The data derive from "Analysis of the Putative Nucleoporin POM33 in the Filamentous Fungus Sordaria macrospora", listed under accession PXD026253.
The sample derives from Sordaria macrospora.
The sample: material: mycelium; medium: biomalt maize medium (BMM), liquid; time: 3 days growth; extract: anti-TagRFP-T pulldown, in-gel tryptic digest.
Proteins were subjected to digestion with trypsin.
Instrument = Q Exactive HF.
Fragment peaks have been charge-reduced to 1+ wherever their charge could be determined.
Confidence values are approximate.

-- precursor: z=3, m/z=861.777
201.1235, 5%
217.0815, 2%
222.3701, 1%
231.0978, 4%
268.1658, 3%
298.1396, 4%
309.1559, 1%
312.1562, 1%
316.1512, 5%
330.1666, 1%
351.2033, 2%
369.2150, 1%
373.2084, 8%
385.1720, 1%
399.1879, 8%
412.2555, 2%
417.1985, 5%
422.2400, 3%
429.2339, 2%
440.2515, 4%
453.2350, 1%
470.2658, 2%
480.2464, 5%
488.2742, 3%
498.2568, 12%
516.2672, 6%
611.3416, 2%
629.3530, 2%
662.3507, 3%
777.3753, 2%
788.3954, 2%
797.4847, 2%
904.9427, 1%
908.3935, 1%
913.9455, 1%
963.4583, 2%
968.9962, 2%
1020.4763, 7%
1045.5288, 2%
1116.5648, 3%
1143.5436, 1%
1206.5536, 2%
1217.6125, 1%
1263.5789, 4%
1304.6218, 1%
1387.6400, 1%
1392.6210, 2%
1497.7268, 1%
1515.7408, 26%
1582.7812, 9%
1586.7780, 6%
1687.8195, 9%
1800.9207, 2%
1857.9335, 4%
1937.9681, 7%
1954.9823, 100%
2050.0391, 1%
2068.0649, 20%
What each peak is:
373.2084 → y_3 +PEK
788.3954 → y_7
1045.5288 → y_10 +GSI
1116.5648 → y_11 +A
1217.6125 → y_12 +T
1515.7408 → y_15 +PNS
1586.7780 → y_16 +A
1687.8195 → y_17 +T
1800.9207 → y_18 +L
1857.9335 → y_19 +G
1954.9823 → y_20 +P
2068.0649 → y_21 +I
201.1235 → b_2 +SL
316.1512 → b_3 +D
417.1985 → b_4 +T
516.2672 → b_5 +V
629.3530 → b_6 +I
1497.7268 → y_15-H2O
1937.9681 → y_20-NH3
968.9962 → y_20-H2O++
298.1396 → b_3-H2O
399.1879 → b_4-H2O
498.2568 → b_5-H2O
611.3416 → b_6-H2O
488.2742 → a_5
217.0815 → int. DT
268.1658 → int. IPG
312.1562 → int. LDT-H2O
330.1666 → int. LDT
369.2150 → int. PGLT
429.2339 → int. LDTV
440.2515 → int. PGLTA
Possible identities:
1. SLDTVIPGLTAPNSTAGSISGRDPEK [0.99]
PTMs: none
Matched intensity: 81%
Source protein: Ammonium transporter (SMACR_02744, A0A8S9A388)
Protein positions: 451-476
Organism: Sordaria macrospora
Precursor neutral mass: 2582.309 Da
Order not shown by the fragments: S1-L2, P12-S14, G17-I19, S20-D23, P24-K26